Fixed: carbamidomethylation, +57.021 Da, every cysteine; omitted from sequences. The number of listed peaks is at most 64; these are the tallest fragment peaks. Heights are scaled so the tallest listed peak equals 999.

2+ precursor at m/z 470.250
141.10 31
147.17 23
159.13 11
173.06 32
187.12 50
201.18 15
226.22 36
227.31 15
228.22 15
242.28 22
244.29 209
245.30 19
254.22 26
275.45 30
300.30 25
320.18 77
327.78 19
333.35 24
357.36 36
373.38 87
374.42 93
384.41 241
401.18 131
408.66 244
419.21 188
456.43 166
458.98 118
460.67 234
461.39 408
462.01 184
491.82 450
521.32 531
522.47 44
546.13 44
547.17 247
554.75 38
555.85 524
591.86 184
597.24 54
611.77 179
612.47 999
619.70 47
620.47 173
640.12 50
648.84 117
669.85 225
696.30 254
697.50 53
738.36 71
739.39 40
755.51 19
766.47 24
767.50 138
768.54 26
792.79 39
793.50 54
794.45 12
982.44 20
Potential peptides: {"GDFVFVQK": "confident"}
Modified residues: none
Formula: C45H66N10O12
Matched intensity: 30%
Bond coverage: 5 of 7
Stretches of unproven order: G1-D2, V6-Q7
Assignments: 147.17 [y1], 173.06 [b2], 320.18 [b3], 357.36 [y3-NH3], 374.42 [y3], 384.41 [y6 2+], 401.18 [b4-H2O], 419.21 [b4], 461.39 [precursor-H2O 2+], 521.32 [y4], 522.47 [y4 isotope], 620.47 [y5], 767.50 [y6], 768.54 [y6 isotope], 793.50 [b7], 794.45 [b7 isotope]

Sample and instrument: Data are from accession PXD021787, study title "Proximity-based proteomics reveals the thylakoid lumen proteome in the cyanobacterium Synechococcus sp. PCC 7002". Organisms in this study: Synechococcus sp. and Picosynechococcus sp. PCC 7002. Proteolysis: trypsin. These spectra were measured on Q Exactive HF-X. Fragment m/z values are accurate only to about 0.5.